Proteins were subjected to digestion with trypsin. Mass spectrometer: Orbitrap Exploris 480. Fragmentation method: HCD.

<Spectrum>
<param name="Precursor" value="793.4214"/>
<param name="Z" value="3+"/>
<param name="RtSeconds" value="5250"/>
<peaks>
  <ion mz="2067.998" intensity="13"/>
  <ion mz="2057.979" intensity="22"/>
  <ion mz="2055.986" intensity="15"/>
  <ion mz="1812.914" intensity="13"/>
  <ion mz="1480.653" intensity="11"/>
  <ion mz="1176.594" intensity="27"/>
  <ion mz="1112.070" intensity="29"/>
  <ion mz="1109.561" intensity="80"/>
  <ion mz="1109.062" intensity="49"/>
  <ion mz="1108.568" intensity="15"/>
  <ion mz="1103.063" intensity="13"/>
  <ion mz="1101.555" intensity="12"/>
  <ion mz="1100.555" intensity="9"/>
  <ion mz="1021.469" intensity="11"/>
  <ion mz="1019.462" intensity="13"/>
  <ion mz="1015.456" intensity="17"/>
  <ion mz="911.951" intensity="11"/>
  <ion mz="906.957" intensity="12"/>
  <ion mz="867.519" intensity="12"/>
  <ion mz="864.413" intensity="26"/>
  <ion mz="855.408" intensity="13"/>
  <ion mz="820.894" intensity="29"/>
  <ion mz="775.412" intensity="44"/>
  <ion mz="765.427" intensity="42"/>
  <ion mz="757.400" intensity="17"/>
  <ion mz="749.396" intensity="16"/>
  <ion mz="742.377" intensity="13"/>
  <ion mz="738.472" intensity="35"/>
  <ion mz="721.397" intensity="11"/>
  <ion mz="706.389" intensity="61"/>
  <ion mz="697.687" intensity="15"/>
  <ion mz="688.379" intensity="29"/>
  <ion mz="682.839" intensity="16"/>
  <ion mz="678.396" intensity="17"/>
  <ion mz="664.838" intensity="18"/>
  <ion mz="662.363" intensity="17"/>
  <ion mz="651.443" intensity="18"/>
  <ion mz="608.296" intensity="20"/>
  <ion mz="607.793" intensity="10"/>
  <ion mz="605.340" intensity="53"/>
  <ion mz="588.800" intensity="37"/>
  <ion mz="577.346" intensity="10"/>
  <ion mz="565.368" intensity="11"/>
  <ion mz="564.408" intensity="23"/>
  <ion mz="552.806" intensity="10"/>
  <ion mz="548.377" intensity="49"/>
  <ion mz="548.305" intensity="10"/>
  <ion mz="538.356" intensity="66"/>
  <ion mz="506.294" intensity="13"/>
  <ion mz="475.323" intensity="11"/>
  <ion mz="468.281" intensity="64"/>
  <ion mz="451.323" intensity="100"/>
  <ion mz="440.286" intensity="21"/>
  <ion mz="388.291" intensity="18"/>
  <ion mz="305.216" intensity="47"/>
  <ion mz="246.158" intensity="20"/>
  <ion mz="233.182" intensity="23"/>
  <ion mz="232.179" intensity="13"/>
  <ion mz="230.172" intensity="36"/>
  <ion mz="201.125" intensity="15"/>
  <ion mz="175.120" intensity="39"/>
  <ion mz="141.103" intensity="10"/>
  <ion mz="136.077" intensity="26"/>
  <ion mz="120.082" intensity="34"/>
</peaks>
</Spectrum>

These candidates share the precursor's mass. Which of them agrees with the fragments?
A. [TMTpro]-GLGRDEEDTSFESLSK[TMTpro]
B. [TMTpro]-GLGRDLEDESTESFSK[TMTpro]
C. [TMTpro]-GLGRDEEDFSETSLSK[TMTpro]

A
Matching the b and y ions to the spectrum gives 11 for A, 3 for B and 9 for C.

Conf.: 99%
Explained peaks: y1 at 451.323, y2 at 538.356, y3 at 651.443, y4 at 738.472, y5 at 867.519, b2 at 475.323, b8 at 1176.594, b8^2 at 588.800, b10^2 at 682.839, b12^2 at 820.894, b13^2 at 864.413, b13-H2O^2 at 855.408, b14-H2O^2 at 911.951, Imm-F at 120.082, tag ion at 305.216